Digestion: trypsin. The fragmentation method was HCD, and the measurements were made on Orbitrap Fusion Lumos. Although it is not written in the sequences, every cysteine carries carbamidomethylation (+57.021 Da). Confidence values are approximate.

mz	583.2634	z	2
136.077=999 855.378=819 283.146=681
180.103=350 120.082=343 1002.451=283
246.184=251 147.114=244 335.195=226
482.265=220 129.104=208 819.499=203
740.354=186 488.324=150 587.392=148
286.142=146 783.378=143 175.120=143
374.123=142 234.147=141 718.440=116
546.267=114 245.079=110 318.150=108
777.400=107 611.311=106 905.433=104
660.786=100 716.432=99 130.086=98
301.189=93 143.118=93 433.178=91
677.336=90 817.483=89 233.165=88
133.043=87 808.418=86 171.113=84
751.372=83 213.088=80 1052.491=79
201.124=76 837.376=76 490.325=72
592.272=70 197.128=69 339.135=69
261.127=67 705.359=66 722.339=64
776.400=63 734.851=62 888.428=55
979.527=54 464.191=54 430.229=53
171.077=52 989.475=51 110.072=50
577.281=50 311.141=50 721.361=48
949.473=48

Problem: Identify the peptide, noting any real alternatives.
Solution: YFDEEFTSK - 99%

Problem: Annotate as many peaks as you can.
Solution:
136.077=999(imm. Y) 855.378=819(y7+) 283.146=681(a2+)
180.103=350(?) 120.082=343(imm. F) 1002.451=283(y8+)
246.184=251(?) 147.114=244(y1+) 335.195=226(y3+)
482.265=220(y4+) 129.104=208(y1-H2O+) 819.499=203(?)
740.354=186(y6+) 488.324=150(?) 587.392=148(?)
286.142=146(?) 783.378=143(?) 175.120=143(?)
374.123=142(int. DEE) 234.147=141(y2+) 718.440=116(?)
546.267=114(?) 245.079=110(int. DE) 318.150=108(?)
777.400=107(?) 611.311=106(y5+) 905.433=104(?)
660.786=100(?) 716.432=99(?) 130.086=98(y1-NH3+)
301.189=93(?) 143.118=93(?) 433.178=91(?)
677.336=90(?) 817.483=89(?) 233.165=88(?)
133.043=87(?) 808.418=86(?) 171.113=84(?)
751.372=83(?) 213.088=80(?) 1052.491=79(?)
201.124=76(?) 837.376=76(y7-H2O+) 490.325=72(?)
592.272=70(?) 197.128=69(?) 339.135=69(?)
261.127=67(?) 705.359=66(?) 722.339=64(y6-H2O+)
776.400=63(?) 734.851=62(?) 888.428=55(?)
979.527=54(?) 464.191=54(?) 430.229=53(?)
171.077=52(?) 989.475=51(?) 110.072=50(?)
577.281=50(?) 311.141=50(b2+) 721.361=48(?)
949.473=48(?)

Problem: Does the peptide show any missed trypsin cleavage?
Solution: Missed cleavages: none.

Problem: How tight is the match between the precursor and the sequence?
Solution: The theoretical m/z is 583.2560, which gives an error of +12.6 ppm.

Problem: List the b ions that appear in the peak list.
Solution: b2.

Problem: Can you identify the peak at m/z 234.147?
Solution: m/z 234.147, ion y2+, the last 2 residues (SK), charge 1+.